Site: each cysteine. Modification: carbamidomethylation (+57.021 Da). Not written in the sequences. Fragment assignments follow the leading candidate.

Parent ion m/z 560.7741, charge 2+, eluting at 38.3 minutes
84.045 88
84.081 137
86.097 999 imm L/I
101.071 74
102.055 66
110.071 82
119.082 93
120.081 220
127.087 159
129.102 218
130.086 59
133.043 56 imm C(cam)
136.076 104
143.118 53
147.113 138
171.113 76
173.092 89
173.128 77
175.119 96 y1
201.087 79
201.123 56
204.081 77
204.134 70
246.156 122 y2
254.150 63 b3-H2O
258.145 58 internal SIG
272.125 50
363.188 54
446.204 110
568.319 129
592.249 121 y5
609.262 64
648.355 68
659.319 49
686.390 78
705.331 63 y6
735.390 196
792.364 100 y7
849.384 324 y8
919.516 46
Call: ASIGSLCADAR, probability 99%
Formula: C44H77N15O17S
Calculated mass: 1119.5343 Da
Precursor mass error: -0.5 ppm
Share of listed intensity explained: 41%
Cleavages seen: 6 of 10
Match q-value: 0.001
Source protein: Myelin proteolipid protein (PLP1, P60201)
Neutral mass: 1119.534 Da
Residues whose order the peaks leave open: A1-I3, C7-D9

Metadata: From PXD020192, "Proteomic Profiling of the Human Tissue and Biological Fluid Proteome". organism=Homo sapiens. Recorded for this sample: material: frontal cortex; clinical group: normal. The protease here was trypsin. Instrument: Q Exactive HF (fragmentation by HCD).